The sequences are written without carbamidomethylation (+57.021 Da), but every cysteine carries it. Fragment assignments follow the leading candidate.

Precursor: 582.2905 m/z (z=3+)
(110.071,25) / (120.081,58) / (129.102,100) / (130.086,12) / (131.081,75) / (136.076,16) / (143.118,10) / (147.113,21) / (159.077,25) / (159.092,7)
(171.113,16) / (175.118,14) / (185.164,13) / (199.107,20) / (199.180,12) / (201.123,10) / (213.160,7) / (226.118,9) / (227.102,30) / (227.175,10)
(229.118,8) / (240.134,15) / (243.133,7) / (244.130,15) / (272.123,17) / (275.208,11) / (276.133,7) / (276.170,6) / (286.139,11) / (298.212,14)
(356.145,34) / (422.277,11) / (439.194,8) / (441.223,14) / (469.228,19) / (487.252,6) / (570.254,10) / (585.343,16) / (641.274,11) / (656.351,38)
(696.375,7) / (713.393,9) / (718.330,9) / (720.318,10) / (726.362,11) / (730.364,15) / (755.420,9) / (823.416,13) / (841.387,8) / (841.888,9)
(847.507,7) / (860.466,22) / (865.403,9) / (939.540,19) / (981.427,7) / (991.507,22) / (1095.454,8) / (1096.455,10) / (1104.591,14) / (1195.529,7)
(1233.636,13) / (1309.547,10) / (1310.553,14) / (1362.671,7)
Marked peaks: 120.081 Imm-F; 129.102 y1-H2O+; 130.086 y1-NH3+; 136.076 Imm-Y; 143.118 a2+; 147.113 y1+; 171.113 b2+; 275.208 y2+; 286.139 b3+; 356.145 int(PEE); 422.277 y3+; 439.194 int(FQY); 469.228 int(PEEL); 585.343 y4+; 641.274 b6+; 696.375 y5-NH3+; 713.393 y5+; 730.364 y11++; 860.466 y6+; 991.507 y7+; 1104.591 y8+; 1233.636 y9+; 1362.671 y10+
First choice: LGDPEELMFQYFKK
Match probability: 99%
Modifications: none; Calculated mass: 1743.8542 Da; Error: -2.6 ppm; Protein's organism: Mus musculus; Precursor neutral mass: 1743.850 Da; Order not fixed by the main ion series: L1-G2

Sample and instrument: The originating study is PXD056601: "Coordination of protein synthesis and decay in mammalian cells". The sample was taken from Mus musculus. Protein digestion was performed with trypsin. Peptides were fragmented with HCD and the spectra were recorded on Orbitrap Exploris 480.